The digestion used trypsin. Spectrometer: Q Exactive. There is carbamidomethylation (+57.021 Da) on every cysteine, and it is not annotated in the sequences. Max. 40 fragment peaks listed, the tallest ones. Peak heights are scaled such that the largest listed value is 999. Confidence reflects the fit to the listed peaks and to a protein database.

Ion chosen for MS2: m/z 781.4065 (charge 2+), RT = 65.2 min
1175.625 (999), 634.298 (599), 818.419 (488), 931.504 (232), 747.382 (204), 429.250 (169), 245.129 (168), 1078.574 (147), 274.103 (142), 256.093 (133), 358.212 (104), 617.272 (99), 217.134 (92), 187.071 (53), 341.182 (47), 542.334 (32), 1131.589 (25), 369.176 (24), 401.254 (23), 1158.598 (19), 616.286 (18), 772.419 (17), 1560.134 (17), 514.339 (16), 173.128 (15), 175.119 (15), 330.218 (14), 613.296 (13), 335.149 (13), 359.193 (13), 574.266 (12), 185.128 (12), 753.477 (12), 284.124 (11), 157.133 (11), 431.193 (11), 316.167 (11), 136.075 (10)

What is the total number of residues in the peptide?
A total of 14 residues.

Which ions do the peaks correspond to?
y1 = 175.119; y2 = 335.149; y5 = 634.298; y6 = 747.382; y7 = 818.419; y8 = 931.504; y9 = 1078.574; y10 = 1175.625; b2 = 187.071; b3 = 274.103; y5-H2O = 616.286; y5-NH3 = 617.272; y10-NH3 = 1158.598; b3-H2O = 256.093; b4-H2O = 369.176; b6-H2O = 613.296; internal IA-CO = 157.133; internal IA = 185.128; internal PF-CO = 217.134; internal PF = 245.129; internal LPF = 358.212; internal PFIA = 429.250; internal PFIAI = 542.334

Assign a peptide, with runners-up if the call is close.
  ADSLPFIAIPTTCR | 0.99

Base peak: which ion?
m/z 1175.625 = y10; the last 10 residues (PFIAIPTTCR), charge 1+.

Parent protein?
Alcohol dehydrogenase, iron-dependent (FUT82_01120, A0A0B7GWS6, Treponema phagedenis), residues 127 to 140.

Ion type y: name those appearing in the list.
y1, y2, y5, y6, y7, y8, y9 and y10.

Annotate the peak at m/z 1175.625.
m/z 1175.625, ion y10, the last 10 residues (PFIAIPTTCR), charge 1+.